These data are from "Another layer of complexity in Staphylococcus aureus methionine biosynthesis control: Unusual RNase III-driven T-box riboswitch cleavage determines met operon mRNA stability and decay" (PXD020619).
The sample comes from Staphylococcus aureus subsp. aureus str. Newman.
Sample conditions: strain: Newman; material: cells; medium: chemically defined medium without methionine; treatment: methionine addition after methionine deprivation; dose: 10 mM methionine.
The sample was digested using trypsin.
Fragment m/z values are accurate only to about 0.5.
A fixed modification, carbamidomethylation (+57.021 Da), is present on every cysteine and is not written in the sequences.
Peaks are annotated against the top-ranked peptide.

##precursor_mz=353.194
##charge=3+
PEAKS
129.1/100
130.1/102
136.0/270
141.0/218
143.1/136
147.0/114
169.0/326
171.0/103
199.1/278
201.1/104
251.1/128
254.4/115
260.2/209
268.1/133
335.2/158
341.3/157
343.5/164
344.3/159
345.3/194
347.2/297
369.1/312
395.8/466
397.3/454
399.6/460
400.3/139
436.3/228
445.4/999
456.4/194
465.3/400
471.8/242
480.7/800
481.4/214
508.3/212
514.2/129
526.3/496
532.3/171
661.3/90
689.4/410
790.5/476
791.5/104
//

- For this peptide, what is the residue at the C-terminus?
  Lysine, symbol K.

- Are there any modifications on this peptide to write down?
  No.

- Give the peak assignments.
  129.1  y1-H2O
130.1  y1-NH3
136.0  imm(Y)
141.0  a2
147.0  y1
169.0  b2
260.2  y2
268.1  b3
345.3  y5^2
347.2  parent-H2O^3
369.1  b4
395.8  y6^2
397.3  y3
399.6  b7^2
436.3  y7-H2O^2
445.4  y7^2
456.4  b8^2
471.8  y8-H2O^2
480.7  y8^2
508.3  y4-H2O
526.3  y4
532.3  b5
661.3  b6
689.4  y5
790.5  y6
791.5  y6 13C

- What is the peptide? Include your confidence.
  PAVTYEHIK (near certain, 99%)

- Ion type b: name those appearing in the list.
  b2, b3, b4, b5, b6, b7 and b8.